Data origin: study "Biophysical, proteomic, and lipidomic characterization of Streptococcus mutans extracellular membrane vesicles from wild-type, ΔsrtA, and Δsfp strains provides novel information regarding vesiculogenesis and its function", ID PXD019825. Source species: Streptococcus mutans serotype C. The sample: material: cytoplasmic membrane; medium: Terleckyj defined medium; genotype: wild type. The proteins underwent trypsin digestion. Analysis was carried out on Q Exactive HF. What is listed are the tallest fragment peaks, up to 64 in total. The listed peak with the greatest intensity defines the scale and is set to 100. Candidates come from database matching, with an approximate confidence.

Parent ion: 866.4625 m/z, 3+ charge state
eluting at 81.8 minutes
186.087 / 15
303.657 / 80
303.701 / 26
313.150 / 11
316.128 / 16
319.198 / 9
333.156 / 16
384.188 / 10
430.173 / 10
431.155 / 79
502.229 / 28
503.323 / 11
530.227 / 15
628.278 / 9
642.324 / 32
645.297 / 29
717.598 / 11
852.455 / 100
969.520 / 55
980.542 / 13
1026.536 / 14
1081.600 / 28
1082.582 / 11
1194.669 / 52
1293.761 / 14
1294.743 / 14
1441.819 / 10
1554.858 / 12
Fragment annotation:
186.09	b2
313.15	int(PSQ)
316.13	b3-NH3
319.20	y3
333.16	b3
384.19	int(PSQA)
430.17	b4-H2O
431.16	b4-NH3
503.32	y5
530.23	b5-NH3
642.32	b6-H2O
645.30	int(PSQANF)
852.46	y8
969.52	y18^2
980.54	y9
1081.60	y10
1194.67	y11
1293.76	y12
1554.86	y14
Peptide: QGFDVLPSQANFVLTKPHDLATAK (90%)
Elemental formula: C118H185N31O35 | Monoisotopic mass: 2596.3649 Da | Mass error: +0.3 ppm | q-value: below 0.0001 | Protein: Histidinol-phosphate aminotransferase (hisC, Q8DTQ4) | Taxon: Streptococcus mutans | Precursor neutral mass: 2596.366 Da | Order not shown by the fragments: Q1-G2, D4-L6, P7-A10, N11-F12, P17-D19, L20-A21, T22-K24